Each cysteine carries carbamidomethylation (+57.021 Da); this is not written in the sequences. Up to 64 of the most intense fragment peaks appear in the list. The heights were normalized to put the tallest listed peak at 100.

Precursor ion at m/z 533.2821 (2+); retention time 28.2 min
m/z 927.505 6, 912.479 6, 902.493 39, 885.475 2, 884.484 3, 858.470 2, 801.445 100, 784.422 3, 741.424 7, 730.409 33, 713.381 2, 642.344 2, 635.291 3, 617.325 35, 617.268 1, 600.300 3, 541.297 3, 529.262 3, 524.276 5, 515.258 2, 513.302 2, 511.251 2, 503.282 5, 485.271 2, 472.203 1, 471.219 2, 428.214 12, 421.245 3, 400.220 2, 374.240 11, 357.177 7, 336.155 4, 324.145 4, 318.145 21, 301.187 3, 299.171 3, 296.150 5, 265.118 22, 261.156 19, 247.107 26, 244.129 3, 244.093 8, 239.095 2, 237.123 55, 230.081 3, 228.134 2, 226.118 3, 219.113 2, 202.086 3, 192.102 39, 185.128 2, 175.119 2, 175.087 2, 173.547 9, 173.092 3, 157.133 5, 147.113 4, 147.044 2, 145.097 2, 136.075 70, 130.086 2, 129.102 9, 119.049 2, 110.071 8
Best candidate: YTAINEINK
Estimated confidence: 99%
Runners-up: none
Chemical formula: C47H76N12O16
Error: -0.5 ppm
Share of listed intensity explained: 80%
Cleavages seen: 8 of 8
Protein match: E3 ubiquitin-protein ligase RNF213 (Rnf213, E9Q555)
Protein's organism: Mus musculus
Measured neutral mass: 1064.550 Da
Residues the ladder does not order: none
Fragment matches: 129.102 -> y1-H2O, 130.086 -> y1-NH3, 136.075 -> imm. Y, 145.097 -> int. TA-CO, 147.113 -> y1, 157.133 -> int. AI-CO, 173.092 -> int. TA, 185.128 -> int. AI, 228.134 -> int. IN, 237.123 -> a2, 244.093 -> int. NE, 244.129 -> y2-NH3, 247.107 -> b2-H2O, 261.156 -> y2, 265.118 -> b2, 299.171 -> int. AIN, 318.145 -> b3-H2O, 336.155 -> b3, 357.177 -> int. INE, 374.240 -> y3, 400.220 -> int. TAIN, 428.214 -> int. AINE, 471.219 -> int. NEIN, 485.271 -> y4-H2O, 503.282 -> y4, 524.276 -> precursor-H2O++, 600.300 -> y5-NH3, 617.325 -> y5, 713.381 -> y6-NH3, 730.409 -> y6, 784.422 -> y7-NH3, 801.445 -> y7, 884.484 -> y8-H2O, 885.475 -> y8-NH3, 902.493 -> y8

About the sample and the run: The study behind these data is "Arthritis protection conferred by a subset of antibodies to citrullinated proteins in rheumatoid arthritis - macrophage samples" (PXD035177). Organism(s): Mus musculus. Conditions of this sample: material: macrophage protein extract; treatment: LPS stimulation overnight; dose: 500 ng/ml LPS; extract: immunoprecipitation with biotinylated monoclonal antibody. The sample was digested using trypsin. Note that the data were acquired on Orbitrap Fusion Lumos with HCD fragmentation.